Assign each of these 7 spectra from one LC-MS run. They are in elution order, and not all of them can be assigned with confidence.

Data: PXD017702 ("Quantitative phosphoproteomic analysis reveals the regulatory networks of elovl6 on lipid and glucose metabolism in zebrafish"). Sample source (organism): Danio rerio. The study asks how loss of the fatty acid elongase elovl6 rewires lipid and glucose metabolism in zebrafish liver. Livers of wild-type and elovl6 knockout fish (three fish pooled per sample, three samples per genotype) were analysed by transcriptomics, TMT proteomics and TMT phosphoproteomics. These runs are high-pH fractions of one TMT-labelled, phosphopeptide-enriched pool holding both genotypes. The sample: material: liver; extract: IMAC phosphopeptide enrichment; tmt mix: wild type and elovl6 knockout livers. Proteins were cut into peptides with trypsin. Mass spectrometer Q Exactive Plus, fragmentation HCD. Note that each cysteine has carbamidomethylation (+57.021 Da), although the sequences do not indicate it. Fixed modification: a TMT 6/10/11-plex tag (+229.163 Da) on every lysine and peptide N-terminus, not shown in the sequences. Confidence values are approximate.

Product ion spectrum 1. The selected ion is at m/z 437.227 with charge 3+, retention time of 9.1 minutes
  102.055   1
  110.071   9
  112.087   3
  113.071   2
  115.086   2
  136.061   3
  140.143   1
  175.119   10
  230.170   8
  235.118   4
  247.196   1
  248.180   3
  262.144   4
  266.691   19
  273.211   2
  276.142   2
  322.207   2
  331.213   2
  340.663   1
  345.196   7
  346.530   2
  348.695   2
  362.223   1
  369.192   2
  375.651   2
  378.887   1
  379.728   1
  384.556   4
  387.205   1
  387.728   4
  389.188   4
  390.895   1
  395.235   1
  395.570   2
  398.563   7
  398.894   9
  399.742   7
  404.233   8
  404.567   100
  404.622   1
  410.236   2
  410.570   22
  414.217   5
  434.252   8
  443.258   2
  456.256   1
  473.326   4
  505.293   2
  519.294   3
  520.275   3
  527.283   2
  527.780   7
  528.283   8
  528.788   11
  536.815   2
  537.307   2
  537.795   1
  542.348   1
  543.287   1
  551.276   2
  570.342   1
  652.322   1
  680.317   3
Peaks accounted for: none made
Best candidate: none found

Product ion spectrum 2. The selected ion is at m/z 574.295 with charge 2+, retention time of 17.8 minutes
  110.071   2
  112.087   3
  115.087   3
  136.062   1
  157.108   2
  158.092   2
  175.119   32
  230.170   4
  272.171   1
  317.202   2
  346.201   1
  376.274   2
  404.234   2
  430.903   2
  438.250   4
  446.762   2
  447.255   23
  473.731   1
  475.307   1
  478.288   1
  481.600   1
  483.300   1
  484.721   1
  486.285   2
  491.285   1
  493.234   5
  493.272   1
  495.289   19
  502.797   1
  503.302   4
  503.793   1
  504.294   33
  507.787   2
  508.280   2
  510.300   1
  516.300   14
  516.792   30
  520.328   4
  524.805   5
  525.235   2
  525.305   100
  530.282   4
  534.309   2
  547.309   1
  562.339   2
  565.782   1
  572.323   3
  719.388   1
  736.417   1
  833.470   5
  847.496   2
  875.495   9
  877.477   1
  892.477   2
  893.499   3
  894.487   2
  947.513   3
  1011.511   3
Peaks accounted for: 112.087 [immonium R-NH3]; 157.108 [y1-H2O]; 158.092 [y1-NH3]; 175.119 [y1]; 230.170 [intact tag]; 317.202 [b1]; 404.234 [b2]; 438.250 [b6-H3PO4 2+]; 475.307 [a3]; 478.288 [y3]; 503.302 [b3]; 525.305 [precursor-H3PO4 2+]; 547.309 [y4-H3PO4]; 565.782 [precursor-NH3 2+]; 572.323 [b4-H3PO4]; 719.388 [b5-H3PO4]; 875.495 [b6-H3PO4]
Best candidate: SSVS[+79.9663]FRR - 70%

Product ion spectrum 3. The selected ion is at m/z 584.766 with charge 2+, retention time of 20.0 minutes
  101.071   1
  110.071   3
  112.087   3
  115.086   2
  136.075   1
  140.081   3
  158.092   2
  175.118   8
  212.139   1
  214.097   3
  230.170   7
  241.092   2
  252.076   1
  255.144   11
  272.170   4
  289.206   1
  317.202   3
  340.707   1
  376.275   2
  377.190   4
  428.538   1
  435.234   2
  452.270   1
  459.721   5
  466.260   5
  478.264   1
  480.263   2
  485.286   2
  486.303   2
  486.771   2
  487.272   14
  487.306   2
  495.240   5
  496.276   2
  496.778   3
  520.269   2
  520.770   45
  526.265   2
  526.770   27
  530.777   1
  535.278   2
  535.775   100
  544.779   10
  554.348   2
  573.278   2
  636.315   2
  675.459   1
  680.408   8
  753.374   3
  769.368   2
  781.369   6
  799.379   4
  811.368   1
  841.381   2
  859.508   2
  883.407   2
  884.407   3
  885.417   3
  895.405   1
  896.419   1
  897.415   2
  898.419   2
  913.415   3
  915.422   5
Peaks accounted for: 112.087 [immonium R-NH3]; 136.075 [immonium Y]; 158.092 [y1-NH3]; 175.118 [y1]; 230.170 [intact tag]; 255.144 [y2-NH3]; 272.170 [y2]; 289.206 [a1]; 317.202 [b1]; 435.234 [y3]; 452.270 [a2]; 480.263 [b2]; 535.775 [precursor-H3PO4 2+]; 636.315 [b4-H3PO4]; 799.379 [b5-H3PO4]
Best candidate: SYSS[+79.9663]YPR - 35% / SYS[+79.9663]SYPR - 20%
Too few site-determining ions to place the modification firmly.

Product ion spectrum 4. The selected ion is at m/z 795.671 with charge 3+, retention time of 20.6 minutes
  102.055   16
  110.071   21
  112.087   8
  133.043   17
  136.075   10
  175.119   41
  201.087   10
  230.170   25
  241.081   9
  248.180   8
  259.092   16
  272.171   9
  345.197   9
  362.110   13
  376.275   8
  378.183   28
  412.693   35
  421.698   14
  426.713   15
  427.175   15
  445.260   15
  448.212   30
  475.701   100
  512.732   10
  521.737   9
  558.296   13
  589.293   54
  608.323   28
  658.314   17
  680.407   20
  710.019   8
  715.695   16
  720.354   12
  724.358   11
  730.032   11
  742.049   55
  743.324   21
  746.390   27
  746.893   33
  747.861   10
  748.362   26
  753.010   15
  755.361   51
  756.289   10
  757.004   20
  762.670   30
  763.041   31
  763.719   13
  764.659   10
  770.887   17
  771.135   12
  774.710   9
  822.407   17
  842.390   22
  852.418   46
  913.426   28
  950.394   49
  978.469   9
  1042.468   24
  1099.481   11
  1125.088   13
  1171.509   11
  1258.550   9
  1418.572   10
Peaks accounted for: none made
Best candidate: unidentified

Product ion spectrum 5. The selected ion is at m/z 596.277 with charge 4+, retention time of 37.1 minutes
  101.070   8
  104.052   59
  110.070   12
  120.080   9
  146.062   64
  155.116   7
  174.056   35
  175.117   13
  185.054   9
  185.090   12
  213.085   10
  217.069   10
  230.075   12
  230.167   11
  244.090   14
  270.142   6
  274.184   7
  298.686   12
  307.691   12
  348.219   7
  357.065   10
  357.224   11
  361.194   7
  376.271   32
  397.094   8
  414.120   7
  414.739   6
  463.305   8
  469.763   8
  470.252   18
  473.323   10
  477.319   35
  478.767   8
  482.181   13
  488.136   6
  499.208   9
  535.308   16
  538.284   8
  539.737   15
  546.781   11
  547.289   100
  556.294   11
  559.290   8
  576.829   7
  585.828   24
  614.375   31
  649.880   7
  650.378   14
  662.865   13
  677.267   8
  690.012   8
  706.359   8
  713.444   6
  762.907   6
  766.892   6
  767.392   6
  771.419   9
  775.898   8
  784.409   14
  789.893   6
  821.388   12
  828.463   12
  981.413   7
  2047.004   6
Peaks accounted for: none made
Best candidate: unidentified

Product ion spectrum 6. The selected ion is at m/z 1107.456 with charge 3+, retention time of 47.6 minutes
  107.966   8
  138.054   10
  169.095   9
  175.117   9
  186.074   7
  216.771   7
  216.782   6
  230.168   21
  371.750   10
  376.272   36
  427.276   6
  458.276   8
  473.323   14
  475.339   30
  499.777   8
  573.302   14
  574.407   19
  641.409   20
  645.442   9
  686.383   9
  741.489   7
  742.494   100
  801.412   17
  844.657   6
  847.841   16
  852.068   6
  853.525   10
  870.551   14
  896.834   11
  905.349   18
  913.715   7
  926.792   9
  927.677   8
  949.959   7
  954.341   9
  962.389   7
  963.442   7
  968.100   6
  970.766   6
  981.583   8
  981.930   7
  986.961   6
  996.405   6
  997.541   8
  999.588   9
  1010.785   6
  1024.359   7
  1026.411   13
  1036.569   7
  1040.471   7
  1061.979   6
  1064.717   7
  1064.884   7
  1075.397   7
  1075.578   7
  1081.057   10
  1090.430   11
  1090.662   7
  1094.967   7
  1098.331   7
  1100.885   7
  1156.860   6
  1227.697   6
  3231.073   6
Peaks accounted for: none made
Best candidate: unassigned

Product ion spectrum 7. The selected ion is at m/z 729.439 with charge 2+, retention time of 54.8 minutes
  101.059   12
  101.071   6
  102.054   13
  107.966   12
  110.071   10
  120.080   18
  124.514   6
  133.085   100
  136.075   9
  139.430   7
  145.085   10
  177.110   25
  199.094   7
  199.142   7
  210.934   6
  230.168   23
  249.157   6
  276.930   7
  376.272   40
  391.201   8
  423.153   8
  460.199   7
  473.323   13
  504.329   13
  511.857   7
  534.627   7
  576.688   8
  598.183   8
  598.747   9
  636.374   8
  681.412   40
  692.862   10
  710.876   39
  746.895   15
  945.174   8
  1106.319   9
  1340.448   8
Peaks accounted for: none made
Best candidate: none found